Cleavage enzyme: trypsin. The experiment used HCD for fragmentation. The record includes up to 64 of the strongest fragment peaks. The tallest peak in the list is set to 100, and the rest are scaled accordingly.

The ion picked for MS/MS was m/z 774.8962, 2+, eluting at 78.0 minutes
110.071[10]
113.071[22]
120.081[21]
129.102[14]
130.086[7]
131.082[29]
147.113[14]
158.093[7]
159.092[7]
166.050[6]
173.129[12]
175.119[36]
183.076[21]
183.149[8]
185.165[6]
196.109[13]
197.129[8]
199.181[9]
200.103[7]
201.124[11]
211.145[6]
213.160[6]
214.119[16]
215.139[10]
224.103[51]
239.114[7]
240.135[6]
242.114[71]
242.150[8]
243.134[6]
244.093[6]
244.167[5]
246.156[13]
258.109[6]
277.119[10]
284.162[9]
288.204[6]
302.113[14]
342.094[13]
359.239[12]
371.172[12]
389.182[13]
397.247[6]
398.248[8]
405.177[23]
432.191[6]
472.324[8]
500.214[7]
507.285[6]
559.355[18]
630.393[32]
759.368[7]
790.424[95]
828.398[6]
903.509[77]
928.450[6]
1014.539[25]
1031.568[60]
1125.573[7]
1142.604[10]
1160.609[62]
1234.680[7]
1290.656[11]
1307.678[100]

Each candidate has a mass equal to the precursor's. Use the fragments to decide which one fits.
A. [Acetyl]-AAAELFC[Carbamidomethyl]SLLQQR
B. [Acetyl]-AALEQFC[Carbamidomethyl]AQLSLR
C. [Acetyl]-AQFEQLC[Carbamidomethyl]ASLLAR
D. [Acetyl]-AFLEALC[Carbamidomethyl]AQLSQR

Answer: C

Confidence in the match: confident, 99%
Fragment assignments: 1307.678 y11, 790.424 y7, 903.509 y8, 242.114 b2, 1160.609 y10, 1031.568 y9, 224.103 b2-H2O, 175.119 y1, 630.393 y6, 1014.539 y9-NH3, 405.177 internal-QFE, 120.081 imm F, 559.355 y5, 214.119 a2, 246.156 y2, 389.182 b3, 371.172 b3-H2O, 359.239 y3, 173.129 internal-SL-CO, 1290.656 y11-NH3, 201.124 internal-SL, 277.119 internal-FE, 1142.604 y10-H2O, 242.150 internal-QL, 472.324 y4, 158.093 y1-NH3, 759.368 b6, 500.214 b4-H2O, 432.191 internal-LC[Carbamidomethyl]AS, 507.285 y9-H2O²⁺, 258.109 internal-EQ